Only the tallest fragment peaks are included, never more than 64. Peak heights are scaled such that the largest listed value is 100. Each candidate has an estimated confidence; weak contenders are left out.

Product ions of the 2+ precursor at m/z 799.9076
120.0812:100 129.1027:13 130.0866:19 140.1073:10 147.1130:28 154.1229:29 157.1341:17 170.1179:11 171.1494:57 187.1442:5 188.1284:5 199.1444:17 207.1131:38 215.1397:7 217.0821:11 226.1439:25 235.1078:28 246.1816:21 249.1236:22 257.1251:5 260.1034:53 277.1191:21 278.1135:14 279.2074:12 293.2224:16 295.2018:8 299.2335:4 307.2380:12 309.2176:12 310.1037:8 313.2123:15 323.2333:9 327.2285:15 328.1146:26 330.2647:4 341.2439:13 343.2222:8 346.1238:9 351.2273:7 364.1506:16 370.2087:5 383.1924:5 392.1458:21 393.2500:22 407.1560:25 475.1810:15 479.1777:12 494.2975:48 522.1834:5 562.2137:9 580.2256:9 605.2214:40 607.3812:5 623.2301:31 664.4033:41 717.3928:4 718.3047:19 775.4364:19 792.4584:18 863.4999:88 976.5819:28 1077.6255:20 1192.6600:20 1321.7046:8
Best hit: (+43.01)-SFEDTIAQGITFVK
Match probability: 0.90
Modifications: carbamylation on the N-terminus
Calculated monoisotopic mass: 1597.7988 Da
Mass error: +1.2 ppm
Share of listed intensity explained: 64%
Protein: Thioredoxin domain-containing protein 5 (Txndc5, Q91W90)
Position in protein: 316-329
Measured neutral mass: 1597.801 Da
Order not fixed by the main ion series: S1-F2
Fragment annotation:
147.1130,y1
246.1816,y2
393.2500,y3
494.2975,y4
607.3812,y5
664.4033,y6
792.4584,y7
863.4999,y8
976.5819,y9
1077.6255,y10
1192.6600,y11
1321.7046,y12
278.1135,b2
407.1560,b3
522.1834,b4
623.2301,b5
129.1027,y1-H2O
130.0866,y1-NH3
775.4364,y7-NH3
260.1034,b2-H2O
605.2214,b5-H2O
718.3047,b6-H2O
187.1442,internal-TI-CO
215.1397,internal-TI
217.0821,internal-DT
249.1236,internal-TF
257.1251,internal-AQG
277.1191,internal-FE
328.1146,internal-EDT-H2O
346.1238,internal-EDT
370.2087,internal-IAQG
392.1458,internal-FED
120.0812,imm. F

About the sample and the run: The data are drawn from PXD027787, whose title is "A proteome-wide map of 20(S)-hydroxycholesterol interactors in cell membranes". organism=Mus musculus. Sample details: strain: NIH3T3; material: cell lysate; extract: biotinylated 20(S)-hydroxycholesterol probe pulldown. The proteins had been digested by trypsin. Fragmented by HCD.